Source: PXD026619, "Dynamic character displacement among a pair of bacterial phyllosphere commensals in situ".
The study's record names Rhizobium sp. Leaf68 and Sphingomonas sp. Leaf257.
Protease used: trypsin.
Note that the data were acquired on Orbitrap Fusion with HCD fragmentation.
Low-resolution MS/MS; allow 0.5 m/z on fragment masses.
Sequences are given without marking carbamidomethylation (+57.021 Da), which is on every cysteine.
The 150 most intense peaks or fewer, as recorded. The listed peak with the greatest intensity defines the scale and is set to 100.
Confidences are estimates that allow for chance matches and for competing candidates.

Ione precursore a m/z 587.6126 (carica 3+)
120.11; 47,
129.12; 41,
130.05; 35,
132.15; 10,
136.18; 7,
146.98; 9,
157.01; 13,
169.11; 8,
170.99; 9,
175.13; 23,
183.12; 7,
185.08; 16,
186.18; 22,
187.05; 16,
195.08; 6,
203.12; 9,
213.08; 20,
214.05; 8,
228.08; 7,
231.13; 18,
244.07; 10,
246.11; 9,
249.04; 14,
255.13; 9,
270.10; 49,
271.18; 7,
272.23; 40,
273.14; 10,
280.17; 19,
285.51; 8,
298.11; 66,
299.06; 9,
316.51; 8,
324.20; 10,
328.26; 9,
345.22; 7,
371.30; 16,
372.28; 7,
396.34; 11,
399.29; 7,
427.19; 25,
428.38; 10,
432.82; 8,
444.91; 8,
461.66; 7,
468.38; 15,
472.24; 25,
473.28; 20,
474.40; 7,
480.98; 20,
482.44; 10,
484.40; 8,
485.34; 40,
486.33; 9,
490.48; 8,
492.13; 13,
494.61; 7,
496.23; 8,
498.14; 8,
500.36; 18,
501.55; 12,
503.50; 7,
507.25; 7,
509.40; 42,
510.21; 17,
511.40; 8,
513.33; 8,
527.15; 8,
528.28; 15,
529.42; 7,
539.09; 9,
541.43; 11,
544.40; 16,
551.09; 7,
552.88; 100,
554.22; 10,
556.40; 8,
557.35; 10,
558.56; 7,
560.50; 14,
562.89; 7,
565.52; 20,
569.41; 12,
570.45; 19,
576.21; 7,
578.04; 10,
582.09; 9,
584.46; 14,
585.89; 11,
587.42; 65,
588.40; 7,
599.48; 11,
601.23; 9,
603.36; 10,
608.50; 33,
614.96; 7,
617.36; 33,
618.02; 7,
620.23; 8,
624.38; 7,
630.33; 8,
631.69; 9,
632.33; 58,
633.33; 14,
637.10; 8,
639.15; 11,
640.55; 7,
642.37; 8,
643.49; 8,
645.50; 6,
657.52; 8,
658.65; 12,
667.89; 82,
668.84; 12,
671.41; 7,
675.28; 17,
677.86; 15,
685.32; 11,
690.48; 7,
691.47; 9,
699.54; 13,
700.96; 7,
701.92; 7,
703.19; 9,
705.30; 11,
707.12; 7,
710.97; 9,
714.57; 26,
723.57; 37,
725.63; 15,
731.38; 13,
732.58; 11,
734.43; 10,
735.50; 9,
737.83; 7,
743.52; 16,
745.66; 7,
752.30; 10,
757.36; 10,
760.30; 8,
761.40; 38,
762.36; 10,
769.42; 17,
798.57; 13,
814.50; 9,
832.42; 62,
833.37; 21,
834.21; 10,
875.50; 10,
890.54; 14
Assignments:
* 552.88 = y10^2
* 667.89 = y12^2
* 298.11 = b2
* 832.42 = y7
* 632.33 = y5
* 270.10 = a2
* 120.11 = immonium F
* 509.40 = y9^2
* 485.34 = y4
* 272.23 = y2
* 761.40 = y6
* 617.36 = y11^2
* 427.19 = b3
* 175.13 = y1
* 833.37 = y7+i
* 480.98 = y8^2
* 371.30 = y3
* 528.28 = b4
* 633.33 = y5+i
* 762.36 = y6+i
* 428.38 = b3+i
* 486.33 = y4+i
* 255.13 = y2-NH3
* 529.42 = b4+i
ID: [-17.0265]-QWETESGKAEFNVPR
How sure: confident
Close rivals: none found
Mods: cyclisation to pyroglutamate on the N-terminus; Formula: C78H113N21O26; Theoretical neutral mass: 1759.8166 Da; Intensity explained: 36%; Observed mass: 1759.816 Da; Residues whose order the peaks leave open: Q1-W2